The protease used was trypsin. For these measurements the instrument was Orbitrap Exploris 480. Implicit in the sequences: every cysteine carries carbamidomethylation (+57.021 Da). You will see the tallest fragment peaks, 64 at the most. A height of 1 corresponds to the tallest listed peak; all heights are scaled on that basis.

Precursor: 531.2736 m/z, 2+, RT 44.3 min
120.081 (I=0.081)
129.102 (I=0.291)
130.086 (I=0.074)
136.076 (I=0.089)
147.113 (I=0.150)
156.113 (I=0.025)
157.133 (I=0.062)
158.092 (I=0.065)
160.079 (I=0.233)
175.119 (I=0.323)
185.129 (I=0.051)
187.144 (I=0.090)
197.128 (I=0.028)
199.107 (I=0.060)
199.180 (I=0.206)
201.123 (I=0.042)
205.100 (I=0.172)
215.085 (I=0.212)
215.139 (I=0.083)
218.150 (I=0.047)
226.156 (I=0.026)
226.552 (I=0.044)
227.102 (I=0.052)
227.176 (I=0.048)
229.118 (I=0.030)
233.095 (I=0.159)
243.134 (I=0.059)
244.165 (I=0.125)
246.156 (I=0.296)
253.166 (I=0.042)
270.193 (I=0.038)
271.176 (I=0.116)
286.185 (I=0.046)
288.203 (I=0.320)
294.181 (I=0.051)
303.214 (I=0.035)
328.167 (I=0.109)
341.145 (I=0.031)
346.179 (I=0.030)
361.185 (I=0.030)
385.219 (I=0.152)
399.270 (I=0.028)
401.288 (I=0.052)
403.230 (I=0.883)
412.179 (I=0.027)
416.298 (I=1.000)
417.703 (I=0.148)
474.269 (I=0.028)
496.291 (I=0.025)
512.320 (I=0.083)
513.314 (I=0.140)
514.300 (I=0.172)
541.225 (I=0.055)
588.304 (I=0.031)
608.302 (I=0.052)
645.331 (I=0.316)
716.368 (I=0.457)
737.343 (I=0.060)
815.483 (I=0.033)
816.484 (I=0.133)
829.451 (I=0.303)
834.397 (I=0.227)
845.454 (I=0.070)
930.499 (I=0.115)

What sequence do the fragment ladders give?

The precursor m/z of 531.2736 at charge 2+ translates to a neutral mass of 1060.533 Da.

Beginning at water plus a proton (19.018), read the y ions from the C-terminus:
y1 175.119: +156.101 = R
y2 246.156: +71.037 = A
y3 361.185: +115.029 = D
y4 474.269: +113.084 = L/I
y5 588.304: +114.035 = N
y6 645.331: +57.027 = G
y7 716.368: +71.037 = A
y8 829.451: +113.083 = L/I
y9 930.499: +101.048 = T
From: last y ion; to: whole peptide (MH+); difference: 131.04 = M

b ions read from the N-terminal end; the starting point is a proton (1.007):
b2 233.095: +232.088 = a mass that would fit M + T
b3 346.179: +113.084 = L/I

The match is MTLAGNLDAR (calculated mass 1060.534 Da). Caveat: nothing in these steps tells L from I.

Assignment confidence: 99%
What each peak is: 158.092 y1-NH3, 175.119 y1, 205.100 a2, 215.085 b2-H2O, 233.095 b2, 246.156 y2, 328.167 b3-H2O, 346.179 b3, 361.185 y3, 474.269 y4, 588.304 y5, 645.331 y6, 716.368 y7, 829.451 y8, 930.499 y9